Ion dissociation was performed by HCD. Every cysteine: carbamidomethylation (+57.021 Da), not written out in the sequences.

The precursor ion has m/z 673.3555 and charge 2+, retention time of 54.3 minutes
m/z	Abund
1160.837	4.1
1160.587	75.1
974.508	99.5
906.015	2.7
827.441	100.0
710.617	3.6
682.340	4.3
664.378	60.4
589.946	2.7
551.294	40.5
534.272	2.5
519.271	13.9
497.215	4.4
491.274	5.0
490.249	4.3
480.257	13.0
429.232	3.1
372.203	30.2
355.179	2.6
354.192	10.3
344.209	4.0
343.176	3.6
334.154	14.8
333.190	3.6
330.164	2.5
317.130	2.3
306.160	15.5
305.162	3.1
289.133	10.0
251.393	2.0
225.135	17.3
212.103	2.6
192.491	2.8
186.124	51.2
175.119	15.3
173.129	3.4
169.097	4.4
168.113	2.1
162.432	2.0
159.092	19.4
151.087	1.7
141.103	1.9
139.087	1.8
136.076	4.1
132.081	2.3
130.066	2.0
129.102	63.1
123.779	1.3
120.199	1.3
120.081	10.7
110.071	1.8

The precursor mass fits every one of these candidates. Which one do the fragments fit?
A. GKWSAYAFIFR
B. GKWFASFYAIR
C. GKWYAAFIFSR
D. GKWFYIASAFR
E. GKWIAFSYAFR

Choose D, GKWFYIASAFR. A count of matched b and y ions gives 5 for A, 7 for B, 5 for C, 11 for D and 5 for E.

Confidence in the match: 99%
Interpreted peaks:
mz,ion
120.081,immonium F
136.076,immonium Y
159.092,immonium W
168.113,b2-H2O
169.097,b2-NH3
175.119,y1
186.124,b2
305.162,y2-NH3
306.160,internal WF-CO
334.154,internal WF
344.209,a3
354.192,b3-H2O
355.179,b3-NH3
372.203,b3
480.257,y4
491.274,a4
497.215,internal WFY
519.271,b4
534.272,y5-NH3
551.294,y5
664.378,y6
682.340,b5
827.441,y7
974.508,y8
1160.587,y9